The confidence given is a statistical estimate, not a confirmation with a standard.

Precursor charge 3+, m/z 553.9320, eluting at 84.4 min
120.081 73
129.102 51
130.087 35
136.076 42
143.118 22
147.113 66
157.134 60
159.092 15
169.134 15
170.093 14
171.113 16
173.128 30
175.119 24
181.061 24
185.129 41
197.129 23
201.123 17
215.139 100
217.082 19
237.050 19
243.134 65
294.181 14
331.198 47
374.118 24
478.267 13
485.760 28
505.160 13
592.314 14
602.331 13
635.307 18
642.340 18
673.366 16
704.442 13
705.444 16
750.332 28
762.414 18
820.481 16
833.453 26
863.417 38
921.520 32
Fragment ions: Imm-F 120.081 | y1-H2O 129.102 | y1-NH3 130.087 | y1 147.113 | y3 331.198 | y4 478.267 | y9++ 485.760 | y5 592.314 | y12++ 642.340 | y6-H2O 673.366 | y7 762.414 | y8 833.453
Top hit: NM[+15.9949]DDVVHAAVNFPSK
Confidence: 0.99
PTMs: oxidation on M2
Elemental formula: C71H110N20O24S
Mass error: +1.2 ppm
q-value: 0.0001
Order not fixed by the main ion series: N1-D3, D4-V6, A9-V10, P13-S14

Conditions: Species in the dataset: Caenorhabditis elegans and Homo sapiens. The enzyme used for digestion was trypsin. How were the spectra acquired? On Q Exactive HF, using HCD.